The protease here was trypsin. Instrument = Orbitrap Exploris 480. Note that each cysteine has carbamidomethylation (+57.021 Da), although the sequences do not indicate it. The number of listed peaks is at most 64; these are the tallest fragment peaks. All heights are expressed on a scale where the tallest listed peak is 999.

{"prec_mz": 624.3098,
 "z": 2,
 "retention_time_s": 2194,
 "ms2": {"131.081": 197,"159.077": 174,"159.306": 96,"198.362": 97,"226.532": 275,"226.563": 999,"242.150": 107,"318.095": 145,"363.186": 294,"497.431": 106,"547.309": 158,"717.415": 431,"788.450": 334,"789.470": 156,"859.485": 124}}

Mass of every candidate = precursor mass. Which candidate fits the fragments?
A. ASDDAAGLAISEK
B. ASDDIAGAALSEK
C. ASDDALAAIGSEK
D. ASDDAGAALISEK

Option A. b and y ion matches: 6 for A, 4 for B, 4 for C and 4 for D.

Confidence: 99%
Fragment annotation:
m/z 717.415: y7
m/z 788.450: y8
m/z 363.186: y3
m/z 131.081: a2
m/z 159.077: b2
m/z 547.309: y5
m/z 318.095: int SDD
m/z 859.485: y9
m/z 242.150: int AGL